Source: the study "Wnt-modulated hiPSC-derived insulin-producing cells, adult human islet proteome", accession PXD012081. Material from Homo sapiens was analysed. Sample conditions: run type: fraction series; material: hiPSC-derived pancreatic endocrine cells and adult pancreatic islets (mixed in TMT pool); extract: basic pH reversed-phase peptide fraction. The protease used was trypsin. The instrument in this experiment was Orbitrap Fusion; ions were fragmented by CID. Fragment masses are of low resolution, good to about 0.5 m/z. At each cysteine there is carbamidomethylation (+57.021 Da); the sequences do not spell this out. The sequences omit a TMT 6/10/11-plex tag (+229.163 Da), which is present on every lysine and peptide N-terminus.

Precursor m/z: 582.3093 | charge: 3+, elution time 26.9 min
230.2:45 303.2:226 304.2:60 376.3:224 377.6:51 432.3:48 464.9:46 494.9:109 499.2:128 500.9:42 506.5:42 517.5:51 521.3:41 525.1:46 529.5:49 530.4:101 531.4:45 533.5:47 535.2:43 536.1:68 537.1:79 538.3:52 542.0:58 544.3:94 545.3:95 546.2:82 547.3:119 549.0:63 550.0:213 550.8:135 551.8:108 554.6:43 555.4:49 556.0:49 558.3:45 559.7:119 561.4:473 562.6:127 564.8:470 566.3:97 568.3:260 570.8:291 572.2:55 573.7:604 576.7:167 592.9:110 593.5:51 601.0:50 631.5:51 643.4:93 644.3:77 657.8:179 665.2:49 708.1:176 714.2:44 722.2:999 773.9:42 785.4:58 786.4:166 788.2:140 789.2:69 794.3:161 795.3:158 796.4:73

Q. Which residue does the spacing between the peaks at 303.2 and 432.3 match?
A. The observed gap, 129.1, agrees with the residue mass of glutamate (E), 129.0.

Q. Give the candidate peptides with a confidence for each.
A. TQALAQARDEEQR
Confidence: 99%

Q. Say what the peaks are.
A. 722.2 b11++, 561.4 y4, 303.2 y2, 657.8 b10++, 708.1 y12++, 576.7 parent-H2O+++, 786.4 b12++, 592.9 b9++, 530.4 b3, 544.3 y4-NH3, 643.4 b4, 432.3 y3, 531.4 b3 isotope

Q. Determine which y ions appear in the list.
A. y2, y3, y4 and y12.

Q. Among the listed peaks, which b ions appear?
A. b3, b4, b9, b10, b11 and b12.